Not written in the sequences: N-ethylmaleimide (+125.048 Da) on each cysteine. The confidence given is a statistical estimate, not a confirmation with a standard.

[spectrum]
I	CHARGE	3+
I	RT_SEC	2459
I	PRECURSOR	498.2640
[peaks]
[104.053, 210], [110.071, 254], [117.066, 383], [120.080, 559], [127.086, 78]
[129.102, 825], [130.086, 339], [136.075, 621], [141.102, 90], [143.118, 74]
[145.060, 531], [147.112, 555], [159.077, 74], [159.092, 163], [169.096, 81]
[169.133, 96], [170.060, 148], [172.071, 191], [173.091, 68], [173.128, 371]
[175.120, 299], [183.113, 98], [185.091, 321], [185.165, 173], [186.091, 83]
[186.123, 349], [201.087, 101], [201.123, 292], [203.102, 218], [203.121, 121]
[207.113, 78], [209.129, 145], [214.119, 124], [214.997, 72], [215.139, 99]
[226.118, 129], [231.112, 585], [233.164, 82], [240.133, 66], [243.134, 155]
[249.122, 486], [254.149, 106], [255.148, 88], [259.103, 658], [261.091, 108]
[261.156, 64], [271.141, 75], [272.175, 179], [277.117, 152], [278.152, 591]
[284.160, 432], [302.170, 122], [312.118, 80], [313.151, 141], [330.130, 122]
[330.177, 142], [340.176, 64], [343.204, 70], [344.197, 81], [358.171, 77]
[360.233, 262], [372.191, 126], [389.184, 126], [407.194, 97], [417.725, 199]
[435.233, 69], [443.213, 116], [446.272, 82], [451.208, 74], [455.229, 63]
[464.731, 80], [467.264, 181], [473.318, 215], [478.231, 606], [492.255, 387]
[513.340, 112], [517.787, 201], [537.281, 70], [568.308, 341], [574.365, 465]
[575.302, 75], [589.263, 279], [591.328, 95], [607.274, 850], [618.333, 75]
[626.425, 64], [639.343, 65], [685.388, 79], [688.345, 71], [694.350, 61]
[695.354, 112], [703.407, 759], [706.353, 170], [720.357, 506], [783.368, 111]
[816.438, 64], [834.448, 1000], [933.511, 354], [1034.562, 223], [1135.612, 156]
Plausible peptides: {"SGNVTTVMETIGRK": "almost certain"}
Mods: none
Chemical formula: C61H109N19O22S
Share of listed intensity explained: 42%
Source protein: Complex I assembly factor ACAD9, mitochondrial (Acad9, B1WC61)
Location: 461-474
Order not shown by the fragments: S1-G2, G12-R13
Explained peaks:
104.05: immonium M
117.07: a2
129.10: y1-H2O
130.09: y1-NH3
145.06: b2
147.11: y1
259.10: b3
271.14: int GNV
284.16: int VTT-H2O
302.17: int VTT
330.18: a4
343.20: y3-NH3
358.17: b4
360.23: y3
417.73: y7²⁺
467.26: y8²⁺
473.32: y4
492.26: parent-H2O³⁺
517.79: y9²⁺
568.31: y10²⁺
574.37: y5
703.41: y6
816.44: y7-H2O
834.45: y7
933.51: y8
1034.56: y9
1135.61: y10
Probably co-isolated: EFIEAEMK/2 at m/z 498.74, with b2 277.12, y2 278.15, y3 407.19, y4 478.23, y5 607.27, y6 720.36

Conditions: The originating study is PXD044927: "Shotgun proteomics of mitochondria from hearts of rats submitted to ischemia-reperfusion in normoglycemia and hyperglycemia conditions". Derived from Rattus norvegicus. Sample details: material: cardiac mitochondria; treatment: ex vivo ischemia-reperfusion; medium: hyperglycemic Krebs-Henseleit buffer. Proteins were digested with trypsin. Which instrument? Q Exactive HF.